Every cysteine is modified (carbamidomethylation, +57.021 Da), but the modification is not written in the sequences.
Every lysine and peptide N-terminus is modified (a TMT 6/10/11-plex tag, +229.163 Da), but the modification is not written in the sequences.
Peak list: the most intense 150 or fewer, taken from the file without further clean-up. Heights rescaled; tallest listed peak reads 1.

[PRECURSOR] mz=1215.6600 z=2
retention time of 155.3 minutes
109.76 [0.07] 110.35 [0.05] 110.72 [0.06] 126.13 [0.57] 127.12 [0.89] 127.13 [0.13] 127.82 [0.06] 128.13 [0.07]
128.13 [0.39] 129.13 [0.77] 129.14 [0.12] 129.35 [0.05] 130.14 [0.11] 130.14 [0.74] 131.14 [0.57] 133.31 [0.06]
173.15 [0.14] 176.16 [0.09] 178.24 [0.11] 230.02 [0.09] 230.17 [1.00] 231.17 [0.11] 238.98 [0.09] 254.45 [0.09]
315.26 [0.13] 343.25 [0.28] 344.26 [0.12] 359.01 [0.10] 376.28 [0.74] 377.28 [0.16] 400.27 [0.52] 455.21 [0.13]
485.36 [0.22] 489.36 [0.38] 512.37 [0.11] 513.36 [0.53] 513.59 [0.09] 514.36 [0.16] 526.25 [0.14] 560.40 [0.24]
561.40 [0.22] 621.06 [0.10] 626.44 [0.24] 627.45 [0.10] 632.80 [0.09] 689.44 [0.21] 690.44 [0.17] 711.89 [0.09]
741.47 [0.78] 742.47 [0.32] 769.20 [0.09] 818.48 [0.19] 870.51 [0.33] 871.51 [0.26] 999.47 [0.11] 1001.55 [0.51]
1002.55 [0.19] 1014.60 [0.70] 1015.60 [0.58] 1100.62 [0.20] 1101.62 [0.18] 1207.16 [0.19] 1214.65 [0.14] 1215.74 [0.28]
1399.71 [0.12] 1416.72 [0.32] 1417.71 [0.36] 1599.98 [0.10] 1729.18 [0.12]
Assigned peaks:
ion	m/z
y1 +K	376.28
y2 +I	489.36
y3 +A	560.40
y4 +E	689.44
y5 +E	818.48
y7 +PV	1014.60
b1 +L	343.25
b2 +G	400.27
b3 +I	513.36
b4 +L	626.44
b5 +D	741.47
b6 +E	870.51
b7 +M	1001.55
b8 +V	1100.62
b11 +NSD	1416.72
a1	315.26
a3	485.36
prec-NH3++	1207.16
PVEE internal	455.21
PVEEA internal	526.25
tag ion	230.17
reporter	126.13
reporter	127.12
reporter	127.13
reporter	128.13
reporter	128.13
reporter	129.13
reporter	129.14
reporter	130.14
reporter	130.14
reporter	131.14
tag ion 13C	231.17
b1 13C	344.26
y1 13C	377.28
b3 13C	514.36
b4 13C	627.45
y4 13C	690.44
b5 13C	742.47
b6 13C	871.51
b7 13C	1002.55
y7 13C	1015.60
b8 13C	1101.62
b11 13C	1417.71
Candidate: LGILDEMVNSDPVEEAIK
Conf.: firm, 99%
Close rivals: none in contention
Modified residues: only the fixed ones; Formula: C101[13C]8H182N22[15N]2O35S; Theoretical neutral mass: 2429.3129 Da; Backbone bonds with an ion: 14 of 17; Protein match: Peroxisomal bifunctional enzyme (EHHADH, A0ABI8A615); Residues: 249-266; Organism: Felis catus; Observed mass: 2429.305 Da; Order taken from the database: N9-D11, P12-V13

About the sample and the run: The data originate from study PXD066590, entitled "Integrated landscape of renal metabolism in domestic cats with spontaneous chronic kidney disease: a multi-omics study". Source species: Felis catus. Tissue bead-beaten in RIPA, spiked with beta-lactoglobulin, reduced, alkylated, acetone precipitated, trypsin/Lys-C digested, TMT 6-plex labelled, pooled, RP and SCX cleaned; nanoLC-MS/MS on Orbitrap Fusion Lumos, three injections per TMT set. Recorded for this sample: material: kidney cortex. Proteolysis: trypsin. The instrument in this experiment was Orbitrap Fusion Lumos.